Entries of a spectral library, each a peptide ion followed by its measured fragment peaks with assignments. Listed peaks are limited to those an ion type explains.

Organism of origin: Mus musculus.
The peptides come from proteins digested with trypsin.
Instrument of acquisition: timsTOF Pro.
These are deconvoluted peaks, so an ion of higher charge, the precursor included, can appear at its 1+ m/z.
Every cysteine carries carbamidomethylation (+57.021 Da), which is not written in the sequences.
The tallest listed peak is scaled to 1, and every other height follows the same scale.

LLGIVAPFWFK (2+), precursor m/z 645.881
199.183 <0.10> [a2];
270.180 <0.07> [internal GIV];
284.197 <0.20> [b3];
294.179 <0.07> [y2];
334.154 <0.04> [internal FW];
369.286 <0.24> [a4];
397.279 <0.05> [b4];
431.206 <0.07> [internal PFW];
480.257 <0.13> [y3];
578.276 <0.07> [internal PFWF];
627.331 <0.05> [y4];
724.379 <1.00> [y5];
795.417 <0.81> [y6];
894.485 <0.89> [y7];
1064.592 <0.82> [y9];
1177.671 <0.16> [y10]
ID confidence: near certain, 99%

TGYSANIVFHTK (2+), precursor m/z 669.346
285.134 <0.06> [internal FH];
322.139 <0.12> [b3];
367.207 <0.08> [y3-H2O];
385.218 <0.30> [y3];
391.164 <0.09> [b4-H2O];
409.171 <0.08> [b4];
462.195 <0.08> [b5-H2O];
514.274 <0.09> [y4-H2O];
532.286 <0.45> [y4];
577.227 <0.10> [b6-NH3];
613.346 <0.06> [y5-H2O];
631.356 <0.76> [y5];
690.312 <0.07> [b7-NH3];
707.334 <0.14> [b7];
744.440 <0.32> [y6];
858.481 <0.53> [y7];
929.519 <0.47> [y8];
998.537 <0.18> [y9-H2O];
1016.551 <0.84> [y9];
1179.614 <0.20> [y10];
1219.619 <0.09> [y11-NH3];
1236.637 <0.19> [y11];
1337.685 <1.00> [precursor]
ID confidence: near certain, 99%

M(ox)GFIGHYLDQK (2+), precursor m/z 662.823
257.159 <0.16> [y2-H2O];
275.169 <0.14> [y2];
324.136 <0.13> [a3];
352.130 <0.16> [b3];
390.196 <0.13> [y3];
503.280 <0.12> [y4];
630.819 <0.20> [precursor-CH4SO++];
653.813 <0.19> [precursor-H2O++];
803.404 <0.20> [y6];
860.424 <0.48> [y7];
973.514 <0.10> [y8];
1324.629 <1.00> [precursor]
ID confidence: near certain, 99%